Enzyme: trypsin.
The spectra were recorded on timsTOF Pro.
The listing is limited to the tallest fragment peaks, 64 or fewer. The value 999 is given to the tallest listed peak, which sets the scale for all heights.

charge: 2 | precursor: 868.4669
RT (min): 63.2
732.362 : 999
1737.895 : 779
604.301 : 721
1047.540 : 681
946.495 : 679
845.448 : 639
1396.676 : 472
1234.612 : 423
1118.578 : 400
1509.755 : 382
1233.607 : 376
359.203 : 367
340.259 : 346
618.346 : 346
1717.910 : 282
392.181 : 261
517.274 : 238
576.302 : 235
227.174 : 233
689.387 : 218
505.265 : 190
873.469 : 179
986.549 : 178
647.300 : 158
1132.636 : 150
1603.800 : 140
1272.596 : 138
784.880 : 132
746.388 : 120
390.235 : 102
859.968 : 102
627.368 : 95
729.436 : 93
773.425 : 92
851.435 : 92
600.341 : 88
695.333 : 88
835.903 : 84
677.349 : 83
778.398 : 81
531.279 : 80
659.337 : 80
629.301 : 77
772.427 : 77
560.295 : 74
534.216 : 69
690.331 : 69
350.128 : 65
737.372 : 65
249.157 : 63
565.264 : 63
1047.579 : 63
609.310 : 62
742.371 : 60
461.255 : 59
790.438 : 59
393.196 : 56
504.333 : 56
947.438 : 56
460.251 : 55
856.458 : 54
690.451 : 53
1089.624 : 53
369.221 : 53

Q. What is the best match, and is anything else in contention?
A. LLIYDATTLQSGTPSR
Probability: 99%

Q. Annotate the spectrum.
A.
- b2+, 227.17
- b3+, 340.26
- y3+, 359.20
- int IYD, 392.18
- y4+, 460.25
- int LIYD, 505.27
- y5+, 517.27
- b5-H2O+, 600.34
- y6+, 604.30
- b5+, 618.35
- b6+, 689.39
- y13-NH3++, 690.33
- y7+, 732.36
- b7-H2O+, 772.43
- b7+, 790.44
- y8+, 845.45
- b8-H2O+, 873.47
- y9+, 946.50
- b9-H2O+, 986.55
- y10+, 1047.54
- y11+, 1118.58
- b10+, 1132.64
- y12+, 1233.61
- y12+ isotope, 1234.61
- y13+, 1396.68
- y14+, 1509.76

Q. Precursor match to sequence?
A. The theoretical m/z is 868.4649, which gives an error of +2.3 ppm.